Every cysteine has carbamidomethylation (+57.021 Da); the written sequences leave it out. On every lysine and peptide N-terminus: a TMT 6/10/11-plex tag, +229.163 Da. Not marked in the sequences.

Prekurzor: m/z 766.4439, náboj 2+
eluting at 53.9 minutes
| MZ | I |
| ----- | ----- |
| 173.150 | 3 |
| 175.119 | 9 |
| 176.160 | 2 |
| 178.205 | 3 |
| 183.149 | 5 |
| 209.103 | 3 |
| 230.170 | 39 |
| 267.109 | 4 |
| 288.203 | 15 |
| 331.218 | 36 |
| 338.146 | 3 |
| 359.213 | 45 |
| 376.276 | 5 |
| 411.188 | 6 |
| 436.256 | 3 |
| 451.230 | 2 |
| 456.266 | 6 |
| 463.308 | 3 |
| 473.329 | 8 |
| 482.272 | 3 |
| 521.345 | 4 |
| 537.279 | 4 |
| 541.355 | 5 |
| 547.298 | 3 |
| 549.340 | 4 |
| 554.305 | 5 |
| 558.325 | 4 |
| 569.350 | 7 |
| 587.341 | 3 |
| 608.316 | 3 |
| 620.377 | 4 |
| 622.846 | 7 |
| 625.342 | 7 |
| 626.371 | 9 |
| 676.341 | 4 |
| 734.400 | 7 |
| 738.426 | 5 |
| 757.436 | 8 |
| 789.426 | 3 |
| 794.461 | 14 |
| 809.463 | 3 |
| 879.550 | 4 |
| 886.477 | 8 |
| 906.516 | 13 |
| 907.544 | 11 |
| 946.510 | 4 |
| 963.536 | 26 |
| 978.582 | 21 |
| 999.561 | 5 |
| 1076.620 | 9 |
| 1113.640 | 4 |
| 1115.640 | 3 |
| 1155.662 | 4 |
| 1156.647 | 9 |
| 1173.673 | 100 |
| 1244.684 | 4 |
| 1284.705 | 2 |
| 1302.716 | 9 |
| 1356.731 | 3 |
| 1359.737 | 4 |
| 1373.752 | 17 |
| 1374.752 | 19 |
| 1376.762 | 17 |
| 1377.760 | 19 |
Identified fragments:
- y1, 175.119
- y2, 288.203
- y4, 554.305
- y5, 625.342
- y6, 738.426
- y7, 809.463
- y8, 906.516
- y9, 963.536
- y9^2, 482.272
- y10, 1076.620
- y11, 1173.673
- y11^2, 587.341
- b1, 359.213
- b2, 456.266
- b3, 569.350
- b4, 626.371
- b6, 794.461
- b7, 907.544
- b8, 978.582
- b9, 1115.640
- b9^2, 558.325
- b10, 1244.684
- b10^2, 622.846
- y4-NH3, 537.279
- y5-NH3, 608.316
- y9-NH3, 946.510
- y11-H2O, 1155.662
- y11-NH3, 1156.647
- a1, 331.218
- a3, 541.355
- a7, 879.550
- p-H2O^2, 757.436
- int(AH), 209.103
- int(HE), 267.109
- int(AHE), 338.146
- int(PLGPA), 436.256
- int(LAHE), 451.230
- int(PLGPAL), 549.340
- whole tag, 230.170
Sequences that fit:
* EPLGPALAHELR, 99%
Elemental formula: C66[13C]4H115N18[15N]O19 | Theoretical neutral mass: 1530.8721 Da | Bonds covered: 11 of 11

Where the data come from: Material from Mus musculus was analysed. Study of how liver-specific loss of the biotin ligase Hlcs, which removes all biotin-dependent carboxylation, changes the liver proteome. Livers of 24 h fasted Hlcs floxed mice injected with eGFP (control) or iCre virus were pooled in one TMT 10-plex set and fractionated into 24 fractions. Recorded for this sample: run type: fraction series; material: liver; genotype: Hlcs floxed; time: 24 h fasted; tmt mix: eGFP-injected control and iCre-injected Hlcs liver knockout; fraction: 15. Protein cleavage by trypsin. Fragmentation: HCD; instrument: Orbitrap Fusion Lumos.